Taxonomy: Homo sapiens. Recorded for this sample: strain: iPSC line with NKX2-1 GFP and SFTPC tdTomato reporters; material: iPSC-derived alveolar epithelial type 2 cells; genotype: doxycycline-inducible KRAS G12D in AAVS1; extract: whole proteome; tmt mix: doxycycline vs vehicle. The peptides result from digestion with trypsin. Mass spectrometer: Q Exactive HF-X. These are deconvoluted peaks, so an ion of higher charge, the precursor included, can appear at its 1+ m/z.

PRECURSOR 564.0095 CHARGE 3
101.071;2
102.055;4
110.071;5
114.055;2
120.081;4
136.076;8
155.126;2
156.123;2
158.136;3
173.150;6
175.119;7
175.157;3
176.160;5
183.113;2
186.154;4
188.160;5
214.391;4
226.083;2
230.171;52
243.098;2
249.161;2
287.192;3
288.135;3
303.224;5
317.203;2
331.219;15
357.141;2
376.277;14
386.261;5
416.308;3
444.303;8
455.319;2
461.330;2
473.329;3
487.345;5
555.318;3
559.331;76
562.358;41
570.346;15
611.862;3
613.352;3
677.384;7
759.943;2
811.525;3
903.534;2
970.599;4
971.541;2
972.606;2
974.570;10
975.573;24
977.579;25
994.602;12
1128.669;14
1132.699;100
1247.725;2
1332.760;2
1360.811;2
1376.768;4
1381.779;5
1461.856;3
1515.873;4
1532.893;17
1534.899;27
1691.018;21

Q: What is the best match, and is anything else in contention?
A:
- (tmt)-TLDPK(tmt)DWK(tmt) (99%)

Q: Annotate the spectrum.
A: 376.277 is y1+, 562.358 is y2+, 677.384 is y3+, 331.219 is b1+, 444.303 is b2+, 559.331 is b3+, 1128.669 is b6+, 303.224 is a1+, 416.308 is a2+, 570.346 is int DPK(tmt), 230.171 is whole tag

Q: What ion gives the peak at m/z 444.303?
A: The ion b2+ accounts for m/z 444.303: the first 2 residues (TL), charge 1+.

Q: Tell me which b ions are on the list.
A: b1, b2, b3 and b6.

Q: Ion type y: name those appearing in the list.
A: y1, y2 and y3.